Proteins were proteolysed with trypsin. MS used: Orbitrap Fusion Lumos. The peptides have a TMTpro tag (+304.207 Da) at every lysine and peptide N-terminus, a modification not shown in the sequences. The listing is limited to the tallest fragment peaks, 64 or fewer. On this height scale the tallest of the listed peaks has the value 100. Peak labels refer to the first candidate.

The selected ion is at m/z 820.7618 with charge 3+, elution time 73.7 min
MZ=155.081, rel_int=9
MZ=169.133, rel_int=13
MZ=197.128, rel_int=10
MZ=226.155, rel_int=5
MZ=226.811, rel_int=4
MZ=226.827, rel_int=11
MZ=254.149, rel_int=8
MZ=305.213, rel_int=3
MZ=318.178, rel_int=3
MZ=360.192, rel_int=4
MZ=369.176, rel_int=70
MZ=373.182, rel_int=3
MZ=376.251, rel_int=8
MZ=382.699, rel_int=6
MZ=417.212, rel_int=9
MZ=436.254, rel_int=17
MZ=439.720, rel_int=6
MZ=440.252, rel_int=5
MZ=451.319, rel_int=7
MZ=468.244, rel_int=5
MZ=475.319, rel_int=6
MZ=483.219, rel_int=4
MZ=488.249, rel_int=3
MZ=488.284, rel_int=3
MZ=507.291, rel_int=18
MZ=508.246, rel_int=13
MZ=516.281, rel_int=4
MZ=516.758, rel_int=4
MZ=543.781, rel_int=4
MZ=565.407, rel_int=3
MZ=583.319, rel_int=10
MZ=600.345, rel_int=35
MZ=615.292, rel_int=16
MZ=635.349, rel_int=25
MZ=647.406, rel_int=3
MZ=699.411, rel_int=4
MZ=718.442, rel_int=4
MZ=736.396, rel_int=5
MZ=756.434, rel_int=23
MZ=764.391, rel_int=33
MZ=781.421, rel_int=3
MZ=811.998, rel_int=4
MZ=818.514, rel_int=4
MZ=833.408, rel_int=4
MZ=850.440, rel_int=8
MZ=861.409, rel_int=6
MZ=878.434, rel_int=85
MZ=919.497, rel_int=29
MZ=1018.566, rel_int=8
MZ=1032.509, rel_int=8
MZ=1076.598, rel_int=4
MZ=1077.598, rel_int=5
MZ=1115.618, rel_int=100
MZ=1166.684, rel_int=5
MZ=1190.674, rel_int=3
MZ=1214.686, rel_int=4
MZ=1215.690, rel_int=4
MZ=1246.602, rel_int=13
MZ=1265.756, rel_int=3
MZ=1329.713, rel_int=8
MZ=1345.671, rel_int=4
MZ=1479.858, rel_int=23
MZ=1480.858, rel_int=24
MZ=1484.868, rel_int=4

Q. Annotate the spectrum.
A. y5+ (600.345) | y6+ +V (699.411) | y7+ +G (756.434) | y8+ +Y (919.497) | y9+ +V (1018.566) | y10+ +P (1115.618) | y11+ +V (1214.686) | y12+ +D (1329.713) | b1+ +M (436.254) | b2+ +A (507.291) | b3+ +Q (635.349) | b4+ +E (764.391) | b5+ +N (878.434) | b7+ +PG (1032.509) | b9+ +VD (1246.602) | b10+ +V (1345.671) | y3-NH3+ (373.182) | y5-NH3+ (583.319) | b5-NH3+ (861.409) | a4+ (736.396) | a5+ (850.440) | int(PG) (155.081) | int(VP-CO) (169.133) | int(VP) (197.128) | int(PGV) (254.149) | int(PVY) (360.192) | int(PGVD) (369.176) | int(PVYG) (417.212) | int(PGVDV) (468.244) | int(PVYGV) (516.281) | intact tag (305.213) | y11+ isotope (1215.690)

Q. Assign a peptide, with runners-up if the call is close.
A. MAQENPGVDVPVYGVPINTR
Estimated probability: 90%
Runners-up: nothing close